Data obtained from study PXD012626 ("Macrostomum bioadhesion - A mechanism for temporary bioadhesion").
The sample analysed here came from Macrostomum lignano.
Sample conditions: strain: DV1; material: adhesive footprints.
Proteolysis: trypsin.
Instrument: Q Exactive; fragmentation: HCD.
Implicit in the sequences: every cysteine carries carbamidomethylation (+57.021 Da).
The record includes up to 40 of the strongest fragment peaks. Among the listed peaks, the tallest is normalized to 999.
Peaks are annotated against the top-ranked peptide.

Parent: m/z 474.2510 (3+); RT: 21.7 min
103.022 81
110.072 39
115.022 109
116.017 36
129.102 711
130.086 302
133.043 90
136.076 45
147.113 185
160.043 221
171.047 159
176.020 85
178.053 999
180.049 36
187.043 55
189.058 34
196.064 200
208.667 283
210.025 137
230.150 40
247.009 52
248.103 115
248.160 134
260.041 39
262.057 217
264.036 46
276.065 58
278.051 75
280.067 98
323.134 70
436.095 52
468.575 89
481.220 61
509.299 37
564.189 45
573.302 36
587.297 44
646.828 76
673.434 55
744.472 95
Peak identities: 147.113 y1; 248.160 y2; 673.434 y6; 744.472 y7; 509.299 y9^2+; 646.828 y11^2+; 564.189 b4; 481.220 b8^2+; 587.297 b10^2+; 129.102 y1-H2O; 130.086 y1-NH3; 230.150 y2-H2O; 468.575 p-NH3^3+; 436.095 int CDC; 133.043 Imm-C(cam)
Peptide call: KCDCLAGRIVTK, 0.99
Modifications: only the fixed ones | Calculated mass: 1419.7326 Da | Error: -1.0 ppm | Bonds covered: 8 of 11 | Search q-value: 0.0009 | Neutral mass: 1419.731 Da | Residues the ladder does not order: C2-D3, G7-R8, I9-V10